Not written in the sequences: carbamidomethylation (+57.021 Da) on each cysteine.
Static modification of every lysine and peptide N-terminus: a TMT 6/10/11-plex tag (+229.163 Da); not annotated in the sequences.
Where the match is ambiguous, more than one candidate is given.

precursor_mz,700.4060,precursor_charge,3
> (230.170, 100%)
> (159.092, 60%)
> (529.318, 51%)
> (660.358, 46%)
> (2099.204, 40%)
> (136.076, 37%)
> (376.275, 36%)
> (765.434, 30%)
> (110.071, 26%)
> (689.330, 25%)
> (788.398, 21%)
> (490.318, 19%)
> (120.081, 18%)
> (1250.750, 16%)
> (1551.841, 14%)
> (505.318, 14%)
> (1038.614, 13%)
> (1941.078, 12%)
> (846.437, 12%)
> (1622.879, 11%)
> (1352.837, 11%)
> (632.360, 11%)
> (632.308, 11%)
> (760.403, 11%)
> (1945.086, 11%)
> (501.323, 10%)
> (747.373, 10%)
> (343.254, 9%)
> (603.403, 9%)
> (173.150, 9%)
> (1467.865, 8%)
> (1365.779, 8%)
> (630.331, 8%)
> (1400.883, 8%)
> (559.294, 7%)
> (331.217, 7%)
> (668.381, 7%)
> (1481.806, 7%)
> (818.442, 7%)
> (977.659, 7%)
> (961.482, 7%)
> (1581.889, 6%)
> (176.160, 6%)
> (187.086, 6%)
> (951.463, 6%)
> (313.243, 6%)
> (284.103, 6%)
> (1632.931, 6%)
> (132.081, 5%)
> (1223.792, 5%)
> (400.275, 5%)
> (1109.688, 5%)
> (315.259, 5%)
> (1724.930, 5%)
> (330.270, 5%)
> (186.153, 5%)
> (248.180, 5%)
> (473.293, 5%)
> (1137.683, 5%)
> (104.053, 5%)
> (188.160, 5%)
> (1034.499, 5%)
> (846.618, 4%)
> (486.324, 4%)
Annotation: 376.275 -> y1 | 846.618 -> y3 | 977.659 -> y4 | 1223.792 -> y6 | 1352.837 -> y7 | 1467.865 -> y8 | 331.217 -> b1 | 747.373 -> b5 | 2099.204 -> precursor | 104.053 -> immonium M | 120.081 -> immonium F | 230.170 -> cleaved tag
Rank 1: TTAEN[+0.9840]EFVMLKK
Confidence: very likely
Molecular formula: C86[13C]12H162N17[15N]3O27S | Calculated monoisotopic mass: 2098.1953 Da | Cleavages seen: 7 of 11 | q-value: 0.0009 | Protein: Keratin, type II cytoskeletal 5 (KRT5, P13647) | Residues: 266-277 | Stretches of unproven order: T2-E4, F7-V8, L10-K11

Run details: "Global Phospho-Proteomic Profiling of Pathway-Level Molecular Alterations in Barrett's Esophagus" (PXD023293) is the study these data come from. Derived from Homo sapiens. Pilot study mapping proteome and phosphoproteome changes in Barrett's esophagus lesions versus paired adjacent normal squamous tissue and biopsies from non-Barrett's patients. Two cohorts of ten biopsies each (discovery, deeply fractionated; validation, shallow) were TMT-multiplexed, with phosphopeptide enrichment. Sample conditions: material: esophageal biopsy; multiplexed: Barrett's esophagus, paired adjacent normal and non-Barrett's control biopsies. Enzymatic digestion was performed using trypsin. Analysis was carried out on Q Exactive HF-X. Processing: isotope clusters collapsed and converted to charge 1; other peaks left as measured.